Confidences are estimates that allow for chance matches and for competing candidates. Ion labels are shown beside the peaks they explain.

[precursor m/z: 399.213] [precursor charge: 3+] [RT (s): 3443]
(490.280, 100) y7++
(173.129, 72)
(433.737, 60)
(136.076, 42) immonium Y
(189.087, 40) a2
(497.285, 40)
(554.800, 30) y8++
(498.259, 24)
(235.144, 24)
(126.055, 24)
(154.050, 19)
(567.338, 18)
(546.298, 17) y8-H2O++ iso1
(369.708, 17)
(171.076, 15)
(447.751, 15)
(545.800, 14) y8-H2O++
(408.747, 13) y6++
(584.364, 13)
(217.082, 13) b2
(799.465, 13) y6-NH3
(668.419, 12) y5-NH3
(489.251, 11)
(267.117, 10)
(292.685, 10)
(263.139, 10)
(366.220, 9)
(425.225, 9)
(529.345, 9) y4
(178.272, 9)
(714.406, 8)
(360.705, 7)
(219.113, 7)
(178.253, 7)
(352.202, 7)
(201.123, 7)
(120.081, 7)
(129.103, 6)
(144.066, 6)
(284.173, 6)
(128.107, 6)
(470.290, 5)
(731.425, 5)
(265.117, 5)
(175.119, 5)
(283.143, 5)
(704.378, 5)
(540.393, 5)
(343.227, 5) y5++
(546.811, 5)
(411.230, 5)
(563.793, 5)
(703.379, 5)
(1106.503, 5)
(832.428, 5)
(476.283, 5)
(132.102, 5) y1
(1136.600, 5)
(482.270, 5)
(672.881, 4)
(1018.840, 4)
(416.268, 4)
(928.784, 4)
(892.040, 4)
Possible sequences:
1) SEYMRLRQL [confident, 99%]
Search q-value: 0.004 | Neutral mass: 1194.617 Da | Order not fixed by the main ion series: L6-Q8

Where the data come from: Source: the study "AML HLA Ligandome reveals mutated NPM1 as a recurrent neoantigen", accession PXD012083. Source organism: Homo sapiens. The sample: clinical group: acute myeloid leukemia; extract: HLA-bound peptides (immunoprecipitation). Digestion enzyme: none used. Which fragmentation method? HCD.